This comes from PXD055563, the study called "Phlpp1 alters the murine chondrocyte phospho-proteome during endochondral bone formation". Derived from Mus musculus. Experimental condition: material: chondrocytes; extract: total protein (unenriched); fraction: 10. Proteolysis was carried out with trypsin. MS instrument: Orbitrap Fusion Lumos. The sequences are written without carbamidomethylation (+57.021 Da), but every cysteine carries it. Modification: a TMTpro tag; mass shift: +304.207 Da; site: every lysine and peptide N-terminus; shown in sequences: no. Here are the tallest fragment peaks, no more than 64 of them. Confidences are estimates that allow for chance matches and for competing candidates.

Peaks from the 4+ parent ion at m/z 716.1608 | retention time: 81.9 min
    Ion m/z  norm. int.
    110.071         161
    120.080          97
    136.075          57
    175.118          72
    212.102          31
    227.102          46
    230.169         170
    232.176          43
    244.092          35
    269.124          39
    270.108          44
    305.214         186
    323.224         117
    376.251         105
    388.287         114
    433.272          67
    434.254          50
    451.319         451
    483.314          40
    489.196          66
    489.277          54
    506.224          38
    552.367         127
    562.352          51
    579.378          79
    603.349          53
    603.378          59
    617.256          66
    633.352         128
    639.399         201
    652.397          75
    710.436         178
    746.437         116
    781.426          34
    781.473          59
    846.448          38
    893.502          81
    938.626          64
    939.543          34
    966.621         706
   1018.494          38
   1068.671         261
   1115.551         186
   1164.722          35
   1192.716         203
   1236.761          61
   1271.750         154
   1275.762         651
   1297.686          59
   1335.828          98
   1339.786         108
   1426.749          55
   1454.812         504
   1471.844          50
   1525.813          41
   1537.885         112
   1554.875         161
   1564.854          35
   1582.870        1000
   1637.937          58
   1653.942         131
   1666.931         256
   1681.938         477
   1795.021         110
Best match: QTKPEFDQVLQGTAASTK (prob. 99%)
Matched intensity: 57% | Backbone bonds with an ion: 14 of 17 | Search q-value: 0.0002 | Measured neutral mass: 2860.614 Da | Residues the ladder does not order: T2-K3, P4-E5, G12-T13
Peaks accounted for: 120.080 Imm-F, 227.102 int(PE), 244.092 int(DQ), 305.214 cleaved tag, 433.272 b1+, 451.319 y1+, 489.196 int(PEFD), 552.367 y2+, 617.256 int(PEFDQ), 639.399 y3+, 710.436 y4+, 781.473 y5+, 938.626 a3+, 939.543 y7+, 966.621 b3+, 1164.722 a5+, 1192.716 b5+, 1339.786 b6+, 1454.812 b7+, 1554.875 a8+, 1564.854 b8-H2O+, 1582.870 b8+, 1653.942 a9+, 1681.938 b9+, 1795.021 b10+
Probably co-isolated: EAQLFHPGDLQDLSNR, charge 3, m/z 715.37; its peaks: 175.118 y1+, 489.277 y4+, 633.352 b3+, 746.437 b4+, 893.502 b5+